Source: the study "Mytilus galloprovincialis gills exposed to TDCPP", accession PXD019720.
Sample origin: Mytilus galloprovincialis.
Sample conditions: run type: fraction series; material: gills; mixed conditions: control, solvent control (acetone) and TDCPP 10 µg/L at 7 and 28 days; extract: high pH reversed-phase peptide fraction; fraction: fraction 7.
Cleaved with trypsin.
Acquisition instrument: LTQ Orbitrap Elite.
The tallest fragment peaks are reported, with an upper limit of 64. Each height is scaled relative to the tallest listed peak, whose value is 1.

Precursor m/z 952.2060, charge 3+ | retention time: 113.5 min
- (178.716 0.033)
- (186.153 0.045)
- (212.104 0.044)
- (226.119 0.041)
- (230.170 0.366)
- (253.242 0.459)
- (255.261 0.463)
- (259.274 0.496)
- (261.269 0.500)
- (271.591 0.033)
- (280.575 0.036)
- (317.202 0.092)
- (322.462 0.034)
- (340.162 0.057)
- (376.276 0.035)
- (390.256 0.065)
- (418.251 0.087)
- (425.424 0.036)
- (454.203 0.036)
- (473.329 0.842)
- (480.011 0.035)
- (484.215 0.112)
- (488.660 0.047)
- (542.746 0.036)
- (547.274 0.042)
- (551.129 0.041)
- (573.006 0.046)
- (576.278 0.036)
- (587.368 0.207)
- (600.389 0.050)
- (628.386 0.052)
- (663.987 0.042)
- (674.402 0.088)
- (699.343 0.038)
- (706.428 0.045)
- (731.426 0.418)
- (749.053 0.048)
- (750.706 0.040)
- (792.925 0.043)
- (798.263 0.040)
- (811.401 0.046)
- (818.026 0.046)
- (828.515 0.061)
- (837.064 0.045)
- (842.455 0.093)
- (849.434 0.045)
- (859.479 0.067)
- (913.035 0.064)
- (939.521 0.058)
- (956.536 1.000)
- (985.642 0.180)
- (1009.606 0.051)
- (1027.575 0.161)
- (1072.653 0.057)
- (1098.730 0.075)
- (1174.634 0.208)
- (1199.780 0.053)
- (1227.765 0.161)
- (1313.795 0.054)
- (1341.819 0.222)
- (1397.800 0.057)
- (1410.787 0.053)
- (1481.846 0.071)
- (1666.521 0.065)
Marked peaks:
* 376.276 = y1
* 473.329 = y2
* 587.368 = y3
* 674.402 = y4
* 731.426 = y5
* 859.479 = y6
* 956.536 = y7
* 1027.575 = y8
* 1174.634 = y9
* 317.202 = b1
* 418.251 = b2
* 628.386 = b4
* 985.642 = b5
* 1098.730 = b6
* 1227.765 = b7
* 1341.819 = b8
* 842.455 = y6-NH3
* 939.521 = y7-NH3
* 390.256 = a2
* 600.389 = a4
* 1199.780 = a7
* 212.104 = int. NP
* 226.119 = int. PQ
* 340.162 = int. PNQ
* 454.203 = int. NPNQ
* 484.215 = int. PQGSN
* 230.170 = whole tag
Best match: [TMT6plex]-STPIK[TMT6plex]IENPNQFAPQGSNPK[TMT6plex]
Match confidence: secure
Other candidates: none
Calculated monoisotopic mass: 2853.5957 Da
Precursor error: +0.2 ppm
Explained intensity: 59%
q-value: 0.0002
Source protein: Adducin (MGAL_10B092214, A0A8B6HF54)
Taxon: Mytilus galloprovincialis
Measured neutral mass: 2853.596 Da